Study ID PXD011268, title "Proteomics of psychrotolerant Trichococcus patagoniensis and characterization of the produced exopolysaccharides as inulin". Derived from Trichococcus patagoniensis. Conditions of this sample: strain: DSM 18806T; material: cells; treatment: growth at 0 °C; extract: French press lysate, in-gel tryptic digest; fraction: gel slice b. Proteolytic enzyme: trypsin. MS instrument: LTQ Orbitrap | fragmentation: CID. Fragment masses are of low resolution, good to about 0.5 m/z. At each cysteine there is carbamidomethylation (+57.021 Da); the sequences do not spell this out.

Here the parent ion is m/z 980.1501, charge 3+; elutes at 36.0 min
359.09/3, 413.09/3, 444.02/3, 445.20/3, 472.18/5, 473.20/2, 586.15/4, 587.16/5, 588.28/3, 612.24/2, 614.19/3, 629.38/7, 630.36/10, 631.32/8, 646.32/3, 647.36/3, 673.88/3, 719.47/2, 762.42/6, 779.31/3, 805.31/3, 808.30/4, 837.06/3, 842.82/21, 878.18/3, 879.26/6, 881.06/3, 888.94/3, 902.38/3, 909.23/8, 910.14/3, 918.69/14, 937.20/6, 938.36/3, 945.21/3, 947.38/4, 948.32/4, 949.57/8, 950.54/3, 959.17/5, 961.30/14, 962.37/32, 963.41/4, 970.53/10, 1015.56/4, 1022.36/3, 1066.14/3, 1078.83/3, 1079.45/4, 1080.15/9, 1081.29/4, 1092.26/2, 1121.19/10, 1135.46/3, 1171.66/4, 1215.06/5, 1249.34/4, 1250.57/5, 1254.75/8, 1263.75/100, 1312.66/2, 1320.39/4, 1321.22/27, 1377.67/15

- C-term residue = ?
  K (lysine).

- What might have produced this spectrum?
  1) LALDPSTGEDYRAQNGDLLTFNAEEAK 99%

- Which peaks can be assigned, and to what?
  413.09  b_4
808.30  y_7
842.82  y_23(3+)
888.94  y_16(2+)
902.38  b_17(2+)
909.23  y_8
910.14  y_8 13C
959.17  b_18(2+)
970.53  y_17(2+)
1015.56  b_19(2+)
1066.14  b_20(2+)
1121.19  y_20(2+)
1135.46  y_10
1171.66  y_21(2+)
1215.06  y_22(2+)
1250.57  y_11
1254.75  y_23-18(2+)
1263.75  y_23(2+)
1321.22  y_24(2+)
1377.67  y_25(2+)

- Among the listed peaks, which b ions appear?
  b4, b17, b18, b19 and b20.

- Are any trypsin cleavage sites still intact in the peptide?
  The enzyme failed to cut after R12, giving a count of 1.